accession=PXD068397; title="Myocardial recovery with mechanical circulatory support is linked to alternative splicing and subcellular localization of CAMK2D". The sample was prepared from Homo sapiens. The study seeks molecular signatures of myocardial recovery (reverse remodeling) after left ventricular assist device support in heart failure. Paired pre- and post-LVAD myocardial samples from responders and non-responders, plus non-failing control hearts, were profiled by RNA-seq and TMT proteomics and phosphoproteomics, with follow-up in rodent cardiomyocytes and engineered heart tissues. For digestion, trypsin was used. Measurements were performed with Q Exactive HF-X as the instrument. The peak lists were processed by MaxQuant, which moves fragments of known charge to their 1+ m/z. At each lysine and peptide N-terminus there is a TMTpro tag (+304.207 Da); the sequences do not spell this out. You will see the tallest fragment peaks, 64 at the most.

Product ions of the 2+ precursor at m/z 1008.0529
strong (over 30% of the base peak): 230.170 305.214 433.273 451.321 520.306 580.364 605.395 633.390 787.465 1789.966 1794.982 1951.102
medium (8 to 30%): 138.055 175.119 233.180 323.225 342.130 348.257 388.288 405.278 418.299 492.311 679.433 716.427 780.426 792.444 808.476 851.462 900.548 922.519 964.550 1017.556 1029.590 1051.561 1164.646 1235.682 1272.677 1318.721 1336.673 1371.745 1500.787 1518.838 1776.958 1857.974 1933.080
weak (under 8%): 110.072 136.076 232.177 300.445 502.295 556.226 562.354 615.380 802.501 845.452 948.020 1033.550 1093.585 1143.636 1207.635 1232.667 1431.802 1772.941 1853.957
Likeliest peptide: QSIM(ox)AIQ(deam)NEVEK, very high, 99%
PTMs: oxidation on M4 and deamidation on Q7; Chemical formula: C74[13C]14H149N17[15N]4O29S; Theoretical neutral mass: 2014.0902 Da; Matched intensity: 62%; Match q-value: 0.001; Precursor neutral mass: 2014.091 Da
Annotation:
451.321  y(1)+
580.364  y(2)+
679.433  y(3)+
808.476  y(4)+
922.519  y(5)+
1051.561  y(6)+
1164.646  y(7)+
1235.682  y(8)+
433.273  b(1)+
520.306  b(2)+
633.390  b(3)+
780.426  b(4)+
851.462  b(5)+
964.550  b(6)+
1093.585  b(7)+
1207.635  b(8)+
1336.673  b(9)+
562.354  y(2)-H2O+
1033.550  y(6)-H2O+
1318.721  y(9)-CH4SO+
1431.802  y(10)-CH4SO+
1518.838  y(11)-CH4SO+
502.295  b(2)-H2O+
615.380  b(3)-H2O+
716.427  b(4)-CH4SO+
787.465  b(5)-CH4SO+
900.548  b(6)-CH4SO+
1029.590  b(7)-CH4SO+
1143.636  b(8)-CH4SO+
1272.677  b(9)-CH4SO+
1371.745  b(10)-CH4SO+
1500.787  b(11)-CH4SO+
405.278  a(1)+
492.311  a(2)+
605.395  a(3)+
305.214  tag ion